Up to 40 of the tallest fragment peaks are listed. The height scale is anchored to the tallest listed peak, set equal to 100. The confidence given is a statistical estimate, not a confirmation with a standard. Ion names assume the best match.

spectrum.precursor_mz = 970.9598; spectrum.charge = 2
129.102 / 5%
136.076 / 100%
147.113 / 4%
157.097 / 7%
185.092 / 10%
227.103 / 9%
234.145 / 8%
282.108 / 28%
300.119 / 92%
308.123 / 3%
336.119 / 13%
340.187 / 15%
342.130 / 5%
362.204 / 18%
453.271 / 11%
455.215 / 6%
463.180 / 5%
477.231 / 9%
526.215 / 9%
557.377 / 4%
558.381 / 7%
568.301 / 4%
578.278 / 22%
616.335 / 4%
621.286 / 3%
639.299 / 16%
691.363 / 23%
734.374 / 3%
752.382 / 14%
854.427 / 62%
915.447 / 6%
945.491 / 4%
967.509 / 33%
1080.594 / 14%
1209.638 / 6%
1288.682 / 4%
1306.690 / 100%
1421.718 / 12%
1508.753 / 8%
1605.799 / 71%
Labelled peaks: 147.11 is y(1), 234.15 is y(2), 362.20 is y(4), 477.23 is y(5), 578.28 is y(6), 691.36 is y(7), 854.43 is y(8), 967.51 is y(9), 1080.59 is y(10), 1209.64 is y(11), 1306.69 is y(12), 1421.72 is y(13), 1508.75 is y(14), 1605.80 is y(15), 336.12 is b(3), 129.10 is y(1)-H2O, 1288.68 is y(12)-H2O, 308.12 is a(3), 157.10 is PS-CO internal, 185.09 is PS internal, 227.10 is PE internal, 282.11 is PSD-H2O internal, 300.12 is PSD internal, 340.19 is PEL internal, 342.13 is DPE internal, 453.27 is PELI internal, 455.22 is DPEL internal, 463.18 is YPSD internal, 526.22 is PSDPE internal, 616.34 is PELIY internal, 639.30 is PSDPEL internal, 136.08 is Y immonium
Peptide call: DGYPSDPELIYLTDGASK (0.99)
PTMs: none; Chemical formula: C86H129N19O32; Monoisotopic mass: 1939.9051 Da; Precursor error: -0.0 ppm; Matched intensity: 94%; Backbone bonds with an ion: 14 of 17; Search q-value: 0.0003; Source protein: Alanine aminotransferase 2 (BRADI_1g59220v3, A0A2K2DSF5); Species: Brachypodium distachyon; Residues whose order the peaks leave open: D1-Y3, G15-A16

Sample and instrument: The specimen is from Brachypodium distachyon. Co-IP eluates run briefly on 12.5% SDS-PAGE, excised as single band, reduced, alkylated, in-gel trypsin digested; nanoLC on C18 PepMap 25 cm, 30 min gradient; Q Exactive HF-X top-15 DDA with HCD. Sample details: material: leaf; health: healthy; extract: co-immunoprecipitation eluate, in-gel trypsin digest. The protease used was trypsin. Charge deconvolution was applied to those fragments whose charge was readable.